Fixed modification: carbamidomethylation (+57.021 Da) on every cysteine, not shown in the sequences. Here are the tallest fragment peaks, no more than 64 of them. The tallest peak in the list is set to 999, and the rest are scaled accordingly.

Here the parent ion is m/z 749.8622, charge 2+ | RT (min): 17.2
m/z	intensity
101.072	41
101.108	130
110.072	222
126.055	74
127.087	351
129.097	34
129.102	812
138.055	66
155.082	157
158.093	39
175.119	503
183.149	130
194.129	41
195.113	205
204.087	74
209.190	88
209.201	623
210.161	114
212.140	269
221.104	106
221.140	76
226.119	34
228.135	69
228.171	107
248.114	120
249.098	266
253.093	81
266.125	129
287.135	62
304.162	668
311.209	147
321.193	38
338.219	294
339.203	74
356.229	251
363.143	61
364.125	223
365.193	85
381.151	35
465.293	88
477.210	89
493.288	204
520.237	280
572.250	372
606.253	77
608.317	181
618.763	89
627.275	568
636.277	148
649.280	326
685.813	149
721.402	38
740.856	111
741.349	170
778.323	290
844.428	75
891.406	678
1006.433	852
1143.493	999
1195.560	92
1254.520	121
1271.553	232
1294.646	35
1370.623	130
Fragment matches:
175.119: y1
304.162: y2
520.237: y4
649.280: y5
778.323: y6
891.406: y7
1006.433: y8
1143.493: y9
572.250: y9^2+
1271.553: y10
636.277: y10^2+
1370.623: y11
685.813: y11^2+
228.171: b2
356.229: b3
493.288: b4
608.317: b5
721.402: b6
1195.560: b10
158.093: y1-NH3
287.135: y2-NH3
381.151: y6-NH3^2+
1254.520: y10-NH3
627.275: y10-H2O^2+
210.161: b2-H2O
338.219: b3-H2O
339.203: b3-NH3
101.108: a1
465.293: a4
740.856: precursor-H2O^2+
741.349: precursor-NH3^2+
228.135: int. VQ
253.093: int. HD
266.125: int. QH
365.193: int. VQH
101.072: imm. Q
110.072: imm. H
Potential peptides:
* KVQHDLEESEER | 0.99
Chemical formula: C61H99N19O25
Monoisotopic mass: 1497.7059 Da
Error: +2.6 ppm
Cleavages seen: 10 of 11
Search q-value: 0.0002
Measured neutral mass: 1497.710 Da
Residues the ladder does not order: S9-E10

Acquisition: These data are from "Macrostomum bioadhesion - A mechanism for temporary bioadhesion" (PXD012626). The biological material was derived from Macrostomum lignano. The digestion used trypsin. The instrument was Q Exactive, and the fragmentation method was HCD.